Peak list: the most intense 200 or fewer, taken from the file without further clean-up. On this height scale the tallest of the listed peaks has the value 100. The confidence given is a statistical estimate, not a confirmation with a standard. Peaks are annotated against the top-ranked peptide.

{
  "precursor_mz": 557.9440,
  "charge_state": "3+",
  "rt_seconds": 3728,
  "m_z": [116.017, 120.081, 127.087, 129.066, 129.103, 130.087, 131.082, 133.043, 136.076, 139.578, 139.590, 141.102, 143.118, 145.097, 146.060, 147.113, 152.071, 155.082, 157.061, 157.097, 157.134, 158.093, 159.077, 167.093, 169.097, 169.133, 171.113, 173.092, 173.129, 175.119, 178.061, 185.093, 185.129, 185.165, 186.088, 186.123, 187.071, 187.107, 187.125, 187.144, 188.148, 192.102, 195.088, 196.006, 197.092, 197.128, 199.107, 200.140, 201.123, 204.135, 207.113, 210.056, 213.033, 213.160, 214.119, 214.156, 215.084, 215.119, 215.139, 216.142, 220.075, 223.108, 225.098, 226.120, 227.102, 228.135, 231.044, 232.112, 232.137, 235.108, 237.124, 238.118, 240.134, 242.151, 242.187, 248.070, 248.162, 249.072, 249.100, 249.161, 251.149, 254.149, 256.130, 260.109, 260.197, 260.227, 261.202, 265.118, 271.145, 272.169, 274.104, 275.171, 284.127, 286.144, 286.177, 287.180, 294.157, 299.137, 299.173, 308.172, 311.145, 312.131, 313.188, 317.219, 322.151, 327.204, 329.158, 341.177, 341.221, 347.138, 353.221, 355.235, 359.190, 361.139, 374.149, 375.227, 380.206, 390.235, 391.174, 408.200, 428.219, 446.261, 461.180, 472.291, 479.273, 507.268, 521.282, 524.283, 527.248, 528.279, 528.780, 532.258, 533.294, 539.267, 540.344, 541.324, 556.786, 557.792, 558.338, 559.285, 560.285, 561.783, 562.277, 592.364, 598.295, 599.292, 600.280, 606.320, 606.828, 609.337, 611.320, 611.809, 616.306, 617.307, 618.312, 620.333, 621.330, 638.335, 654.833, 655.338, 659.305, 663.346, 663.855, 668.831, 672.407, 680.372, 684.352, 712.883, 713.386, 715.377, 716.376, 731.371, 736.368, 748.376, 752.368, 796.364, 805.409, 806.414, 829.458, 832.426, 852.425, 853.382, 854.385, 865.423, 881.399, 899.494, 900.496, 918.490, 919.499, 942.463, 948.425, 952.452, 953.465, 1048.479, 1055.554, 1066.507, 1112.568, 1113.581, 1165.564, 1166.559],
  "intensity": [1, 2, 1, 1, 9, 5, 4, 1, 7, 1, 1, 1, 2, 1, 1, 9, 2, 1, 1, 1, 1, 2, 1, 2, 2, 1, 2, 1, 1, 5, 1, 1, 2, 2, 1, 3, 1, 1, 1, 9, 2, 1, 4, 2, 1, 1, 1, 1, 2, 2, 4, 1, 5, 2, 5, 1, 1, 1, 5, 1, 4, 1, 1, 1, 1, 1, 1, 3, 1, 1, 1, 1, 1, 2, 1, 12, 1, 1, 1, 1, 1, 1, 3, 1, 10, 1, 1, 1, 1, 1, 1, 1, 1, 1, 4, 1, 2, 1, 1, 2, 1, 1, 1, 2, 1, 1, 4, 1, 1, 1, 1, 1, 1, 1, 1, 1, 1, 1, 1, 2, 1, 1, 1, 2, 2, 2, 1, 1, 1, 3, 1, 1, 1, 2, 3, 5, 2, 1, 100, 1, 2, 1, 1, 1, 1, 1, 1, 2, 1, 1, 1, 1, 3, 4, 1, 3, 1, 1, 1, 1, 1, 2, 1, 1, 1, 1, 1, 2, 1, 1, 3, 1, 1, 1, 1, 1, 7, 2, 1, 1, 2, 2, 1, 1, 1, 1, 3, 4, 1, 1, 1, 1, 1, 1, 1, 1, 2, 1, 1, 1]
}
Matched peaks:
- 147.113: y_1
- 260.197: y_2
- 375.227: y_3
- 446.261: y_4
- 533.294: y_5
- 620.333: y_6
- 748.376: y_7
- 805.409: y_8
- 918.490: y_9
- 1055.554: y_10
- 528.279: y_10^2+
- 1112.568: y_11
- 606.320: y_12^2+
- 663.346: y_13^2+
- 712.883: y_14^2+
- 248.070: b_2
- 347.138: b_3
- 461.180: b_4
- 129.103: y_1-H2O
- 130.087: y_1-NH3
- 242.187: y_2-H2O
- 215.119: y_4-NH3^2+
- 731.371: y_7-NH3
- 654.833: y_13-NH3^2+
- 220.075: a_2
- 274.104: SAD internal
- 294.157: VGH internal
- 299.173: LGQ internal
- 308.172: GHL internal
- 313.188: VNV internal
- 361.139: SSAD internal
- 374.149: C[+57.0215]VN internal
- 408.200: NVGH internal
- 133.043: imm(C(cam))
- 249.072: b_2 13C
- 261.202: y_2 13C
- 528.780: y_10^2+ 13C
- 655.338: y_13-NH3^2+ 13C
- 713.386: y_14^2+ 13C
- 806.414: y_8 13C
- 919.499: y_9 13C
Ranked matches:
1. SC[+57.0215]VNVGHLGQSSADLK (confidence 99%)
Modified residues: carbamidomethylation on C2 | Monoisotopic mass: 1670.8046 Da | Explained intensity: 24% | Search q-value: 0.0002 | Protein match: Ribosomal L1 domain-containing protein (CELE_F53F4.11, Q20720) | Protein positions: 363-378 | Species: Caenorhabditis elegans | Order taken from the database: S1-C2
Probably co-isolated: TIALVGPSGNGK (2+), giving y_2 204.135, b_2 215.139, b_3 286.177, y_6 559.285, y_7 616.306, y_8 715.377, y_10 899.494

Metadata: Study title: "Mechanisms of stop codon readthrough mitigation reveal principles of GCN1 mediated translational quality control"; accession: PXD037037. Organisms in this study: Caenorhabditis elegans and Homo sapiens. Digestion of the proteins employed trypsin. Tandem mass spectra were obtained on Q Exactive HF by means of HCD fragmentation.